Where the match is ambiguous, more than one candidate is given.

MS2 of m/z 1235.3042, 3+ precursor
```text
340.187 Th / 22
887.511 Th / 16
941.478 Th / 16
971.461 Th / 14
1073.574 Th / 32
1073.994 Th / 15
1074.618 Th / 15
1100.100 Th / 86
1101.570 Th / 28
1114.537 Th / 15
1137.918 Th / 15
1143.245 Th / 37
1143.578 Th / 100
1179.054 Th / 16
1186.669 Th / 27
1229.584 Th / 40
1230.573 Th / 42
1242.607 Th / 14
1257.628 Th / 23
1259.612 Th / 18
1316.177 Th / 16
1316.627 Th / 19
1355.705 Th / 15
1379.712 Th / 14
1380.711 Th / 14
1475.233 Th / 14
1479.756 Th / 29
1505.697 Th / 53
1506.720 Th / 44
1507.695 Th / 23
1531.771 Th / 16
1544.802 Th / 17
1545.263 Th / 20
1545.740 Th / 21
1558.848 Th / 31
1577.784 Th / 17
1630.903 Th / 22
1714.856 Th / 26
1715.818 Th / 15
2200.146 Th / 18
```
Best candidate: YLPELMAEKDSLDPSFTHAMQLLSVEIEKIQK, probability 60%
Assigned peaks:
```text
340.187 Th / 22 (unknown)
887.511 Th / 16 (y(7))
941.478 Th / 16 (unknown)
971.461 Th / 14 (unknown)
1073.574 Th / 32 (unknown)
1073.994 Th / 15 (unknown)
1074.618 Th / 15 (unknown)
1100.100 Th / 86 (y(19)^2)
1101.570 Th / 28 (unknown)
1114.537 Th / 15 (unknown)
1137.918 Th / 15 (unknown)
1143.245 Th / 37 (unknown)
1143.578 Th / 100 (unknown)
1179.054 Th / 16 (unknown)
1186.669 Th / 27 (unknown)
1229.584 Th / 40 (unknown)
1230.573 Th / 42 (unknown)
1242.607 Th / 14 (unknown)
1257.628 Th / 23 (unknown)
1259.612 Th / 18 (b(22)^2)
1316.177 Th / 16 (unknown)
1316.627 Th / 19 (unknown)
1355.705 Th / 15 (unknown)
1379.712 Th / 14 (unknown)
1380.711 Th / 14 (unknown)
1475.233 Th / 14 (unknown)
1479.756 Th / 29 (unknown)
1505.697 Th / 53 (b(13))
1506.720 Th / 44 (unknown)
1507.695 Th / 23 (unknown)
1531.771 Th / 16 (unknown)
1544.802 Th / 17 (y(27)^2)
1545.263 Th / 20 (unknown)
1545.740 Th / 21 (unknown)
1558.848 Th / 31 (unknown)
1577.784 Th / 17 (unknown)
1630.903 Th / 22 (unknown)
1714.856 Th / 26 (unknown)
1715.818 Th / 15 (unknown)
2200.146 Th / 18 (unknown)
```

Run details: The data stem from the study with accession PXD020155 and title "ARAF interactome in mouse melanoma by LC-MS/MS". organism=Mus musculus. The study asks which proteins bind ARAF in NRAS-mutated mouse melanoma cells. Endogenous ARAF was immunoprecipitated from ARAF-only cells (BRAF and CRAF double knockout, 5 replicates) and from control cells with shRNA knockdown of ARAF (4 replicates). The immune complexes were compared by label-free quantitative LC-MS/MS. The sample: strain: NRAS-mutated mouse melanoma cells; material: cultured melanoma cells; medium: HAM F-12 with 10% fetal bovine serum; extract: anti-ARAF immunoprecipitation, on-bead tryptic digest. Protein cleavage by trypsin. Instrument: Q Exactive HF-X (fragmentation by HCD).